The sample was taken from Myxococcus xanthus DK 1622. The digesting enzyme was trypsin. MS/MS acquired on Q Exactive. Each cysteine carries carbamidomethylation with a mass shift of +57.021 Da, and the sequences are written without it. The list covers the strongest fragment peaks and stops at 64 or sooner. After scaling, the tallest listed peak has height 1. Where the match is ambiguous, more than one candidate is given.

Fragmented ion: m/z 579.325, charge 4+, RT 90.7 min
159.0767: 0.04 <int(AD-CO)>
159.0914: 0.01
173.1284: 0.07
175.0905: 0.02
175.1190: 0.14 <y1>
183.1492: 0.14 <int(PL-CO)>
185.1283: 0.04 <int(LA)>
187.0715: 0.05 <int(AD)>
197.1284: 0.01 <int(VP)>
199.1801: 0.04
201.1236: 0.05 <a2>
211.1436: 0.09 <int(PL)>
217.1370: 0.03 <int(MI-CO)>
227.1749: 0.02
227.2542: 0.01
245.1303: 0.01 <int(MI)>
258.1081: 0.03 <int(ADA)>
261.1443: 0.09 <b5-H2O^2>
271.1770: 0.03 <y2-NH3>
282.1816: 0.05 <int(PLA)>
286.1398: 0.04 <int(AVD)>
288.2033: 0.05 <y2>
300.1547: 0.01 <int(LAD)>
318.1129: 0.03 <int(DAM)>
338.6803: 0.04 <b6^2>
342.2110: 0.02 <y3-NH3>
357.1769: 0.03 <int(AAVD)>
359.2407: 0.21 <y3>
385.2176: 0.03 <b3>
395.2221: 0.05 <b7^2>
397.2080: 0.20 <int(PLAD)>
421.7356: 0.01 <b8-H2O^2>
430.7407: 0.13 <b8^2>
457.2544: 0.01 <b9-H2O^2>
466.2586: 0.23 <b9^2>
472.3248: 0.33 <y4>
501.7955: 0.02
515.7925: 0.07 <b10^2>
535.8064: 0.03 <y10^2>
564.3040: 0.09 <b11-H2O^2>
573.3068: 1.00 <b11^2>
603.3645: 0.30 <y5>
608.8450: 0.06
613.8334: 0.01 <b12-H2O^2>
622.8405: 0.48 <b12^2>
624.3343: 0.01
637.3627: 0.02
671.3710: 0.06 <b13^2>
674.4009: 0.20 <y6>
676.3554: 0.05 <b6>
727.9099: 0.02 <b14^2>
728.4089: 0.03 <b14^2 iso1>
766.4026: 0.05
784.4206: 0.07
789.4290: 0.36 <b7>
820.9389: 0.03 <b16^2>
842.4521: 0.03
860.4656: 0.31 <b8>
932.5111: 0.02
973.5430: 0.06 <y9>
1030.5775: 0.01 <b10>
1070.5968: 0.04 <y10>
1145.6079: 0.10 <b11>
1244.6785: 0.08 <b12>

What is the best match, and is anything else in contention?
#1 EVRPGHLAAVDVPLADAMIALR: almost certain, 99%

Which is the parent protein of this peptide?
Xaa-Pro aminopeptidase (redG, Q5U9F9), residues 141 to 162; the same sequence is also encoded elsewhere (other genes: 2).

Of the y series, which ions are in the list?
y1, y2, y3, y4, y5, y6, y9 and y10.

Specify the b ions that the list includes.
b3, b6, b7, b8, b9, b10, b11, b12, b13, b14 and b16.

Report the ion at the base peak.
Identity of m/z 573.3068: b11^2 - the first 11 residues (EVRPGHLAAVD), charge 2+.